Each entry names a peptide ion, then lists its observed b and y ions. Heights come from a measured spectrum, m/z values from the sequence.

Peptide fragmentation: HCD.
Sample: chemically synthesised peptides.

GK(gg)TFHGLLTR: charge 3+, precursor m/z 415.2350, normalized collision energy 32
175.119	11	y1
276.167	9	y2
300.167	2	b2
343.174	2	b5²⁺
348.711	93	y6²⁺
389.251	26	y3
422.245	16	y7²⁺
472.769	59	y8²⁺
502.335	16	y4
559.356	100	y5
593.838	5	y9²⁺
685.342	1	b5
696.415	35	y6
843.484	8	y7
944.531	8	y8

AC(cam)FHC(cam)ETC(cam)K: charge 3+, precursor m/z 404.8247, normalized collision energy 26
147.113	20	y1
232.075	18	b2
258.605	6	b4²⁺
307.143	16	y2
408.191	16	y3
417.665	90	y6²⁺
491.199	100	y7²⁺
537.234	9	y4
571.215	99	y8²⁺
697.264	70	y5
834.323	27	y6

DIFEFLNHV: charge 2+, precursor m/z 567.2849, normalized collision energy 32
229.118	66	b2
255.145	53	y2
369.188	39	y3
376.187	16	b3
482.272	30	y4
629.341	94	y5
758.383	57	y6
905.452	100	y7

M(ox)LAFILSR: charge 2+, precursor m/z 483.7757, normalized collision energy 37
175.119	29	y1
261.127	40	b2
262.151	11	y2
332.164	22	b3
375.235	37	y3
488.319	33	y4
635.388	67	y5
706.425	100	y6
819.509	16	y7

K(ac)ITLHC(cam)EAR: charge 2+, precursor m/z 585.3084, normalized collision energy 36
175.119	12	y1
246.156	24	y2
284.197	15	b2
336.648	26	y5²⁺
375.199	6	y3
385.245	22	b3
393.190	2	y6²⁺
443.714	8	y7²⁺
500.256	5	y8²⁺
535.229	29	y4
635.388	2	b5
672.288	54	y5
785.372	28	y6
795.418	2	b6
886.420	100	y7
924.461	2	b7
999.504	18	y8

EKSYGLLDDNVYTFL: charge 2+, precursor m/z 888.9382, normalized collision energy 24
132.102	2	y1
258.145	4	b2
279.170	100	y2
345.177	4	b3
380.218	29	y3
508.240	4	b4
543.281	21	y4
565.262	3	b5
617.801	7	b11²⁺
642.350	3	y5
678.346	12	b6
699.333	6	b12²⁺
749.857	28	b13²⁺
756.393	2	y6
791.430	12	b7
823.391	16	b14²⁺
871.420	5	y7
906.457	6	b8
986.447	2	y8
1021.484	4	b9
1099.531	5	y9
1135.527	5	b10
1234.595	27	b11
1269.636	3	y11
1397.658	33	b12
1432.699	1	y12
1498.706	33	b13
1519.731	1	y13
1645.774	2	b14

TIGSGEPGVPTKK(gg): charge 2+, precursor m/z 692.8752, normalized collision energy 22
215.139	12	b2
261.156	8	y1
272.160	5	b3
359.193	5	b4
389.251	3	y2
416.214	2	b5
420.751	6	y7²⁺
545.257	30	b6
557.299	3	y10²⁺
585.809	40	y11²⁺
587.351	77	y4
642.351	3	y12²⁺
686.420	2	y5
699.331	3	b8
743.441	4	y6
798.399	41	b9
840.494	100	y7
969.536	5	y8
1026.558	10	y9
1113.590	5	y10
1124.595	3	b12
1170.611	29	y11

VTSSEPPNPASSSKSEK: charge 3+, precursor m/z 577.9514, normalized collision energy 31
201.123	14	b2
504.230	5	b5
517.759	7	y10²⁺
566.286	27	y11²⁺
601.283	5	b6
614.812	100	y12²⁺
679.333	1	y13²⁺
698.336	2	b7
752.378	1	y7
766.365	3	y15²⁺
816.889	1	y16²⁺
1034.511	12	y10
1131.564	7	y11
1228.617	3	y12

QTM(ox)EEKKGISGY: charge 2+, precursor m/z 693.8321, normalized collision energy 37
182.081	100	y1
230.114	15	b2
239.103	53	y2
326.135	38	y3
496.240	4	y5
505.761	3	y9²⁺
579.279	15	y10²⁺
603.295	10	b11²⁺
624.335	50	y6
629.803	9	y11²⁺
752.430	41	y7
763.329	4	b6
881.473	28	y8
1010.515	23	y9
1157.551	10	y10

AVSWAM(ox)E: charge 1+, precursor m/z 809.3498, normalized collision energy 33
171.113	18	b2
258.145	22	b3
295.096	100	y2
366.133	68	y3
444.224	11	b4
515.261	12	b5
552.212	13	y4
639.244	10	y5